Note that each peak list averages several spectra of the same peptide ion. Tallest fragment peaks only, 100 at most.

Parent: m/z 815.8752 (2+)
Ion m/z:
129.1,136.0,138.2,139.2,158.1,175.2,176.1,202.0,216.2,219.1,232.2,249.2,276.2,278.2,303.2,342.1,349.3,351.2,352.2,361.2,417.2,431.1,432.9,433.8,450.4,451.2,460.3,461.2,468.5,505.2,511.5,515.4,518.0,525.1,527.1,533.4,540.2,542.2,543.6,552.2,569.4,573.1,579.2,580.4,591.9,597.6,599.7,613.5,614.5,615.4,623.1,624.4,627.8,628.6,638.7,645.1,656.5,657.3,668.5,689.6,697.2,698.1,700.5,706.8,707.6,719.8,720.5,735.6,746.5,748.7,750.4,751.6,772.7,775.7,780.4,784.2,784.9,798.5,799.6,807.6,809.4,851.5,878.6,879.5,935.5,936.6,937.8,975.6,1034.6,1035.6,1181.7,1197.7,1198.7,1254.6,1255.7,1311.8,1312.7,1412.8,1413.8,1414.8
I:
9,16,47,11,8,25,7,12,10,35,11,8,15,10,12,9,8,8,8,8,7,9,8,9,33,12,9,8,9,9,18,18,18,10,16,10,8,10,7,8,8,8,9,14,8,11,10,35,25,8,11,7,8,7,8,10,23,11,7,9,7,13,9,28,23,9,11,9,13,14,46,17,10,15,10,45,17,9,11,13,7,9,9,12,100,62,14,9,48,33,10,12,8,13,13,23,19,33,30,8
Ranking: {"AM[+15.9949]TGGYVGQHYFQR": "high, 99%"}
Mods: oxidation on M2
Elemental formula: C72H103N21O21S
Calculated mass: 1629.7358 Da
Intensity explained: 46%
Peak annotations:
935.5 → y7
936.6 → y7 iso1
1034.6 → y8
750.4 → y5
219.1 → b2
613.5 → y4
1412.8 → y12
1035.6 → y8 iso1
450.4 → y3
1413.8 → y12 iso1
175.2 → y1
1311.8 → y11
1312.7 → y11 iso1
518.0 → y8++
751.6 → y5 iso1
1254.6 → y10
1255.7 → y10 iso1
303.2 → y2
1197.7 → y9
451.2 → y3 iso1
1181.7 → b11
579.2 → b6-H2O
468.5 → y7++
878.6 → y6
569.4 → a6
1198.7 → y9 iso1
627.8 → y10++
158.1 → y1-NH3
349.3 → a4
668.5 → a7
417.2 → b5-NH3

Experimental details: Origin (species): Zea mays. The fragmentation method was HCD. The fragment scans are low resolution (about ±0.5 m/z).